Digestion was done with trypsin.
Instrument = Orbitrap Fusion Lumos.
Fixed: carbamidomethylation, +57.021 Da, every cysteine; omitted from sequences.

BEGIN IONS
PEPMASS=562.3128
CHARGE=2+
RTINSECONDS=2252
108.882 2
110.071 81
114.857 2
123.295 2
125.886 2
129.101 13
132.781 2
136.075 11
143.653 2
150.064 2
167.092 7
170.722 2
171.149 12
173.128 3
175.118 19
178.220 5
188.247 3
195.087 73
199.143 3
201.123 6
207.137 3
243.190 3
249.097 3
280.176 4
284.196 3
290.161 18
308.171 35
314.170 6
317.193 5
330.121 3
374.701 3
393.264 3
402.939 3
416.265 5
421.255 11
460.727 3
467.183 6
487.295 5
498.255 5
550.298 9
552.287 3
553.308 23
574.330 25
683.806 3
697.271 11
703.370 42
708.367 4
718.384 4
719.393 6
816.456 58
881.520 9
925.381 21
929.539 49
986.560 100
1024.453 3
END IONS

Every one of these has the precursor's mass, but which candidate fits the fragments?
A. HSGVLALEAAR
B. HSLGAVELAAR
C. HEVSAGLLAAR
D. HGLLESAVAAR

Answer: D, HGLLESAVAAR. Matches (b and y ions) = 3 for A, 3 for B, 3 for C and 14 for D.

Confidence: 0.99
Fragment ions:
110.07  imm. H
167.09  a2
175.12  y1
195.09  b2
280.18  a3
284.20  internal-GLL
290.16  b3-18
308.17  b3
317.19  y3
416.27  y4
421.26  b4
487.30  y5
550.30  b5
553.31  p-18(2+)
574.33  y6
703.37  y7
708.37  b7
816.46  y8
929.54  y9
986.56  y10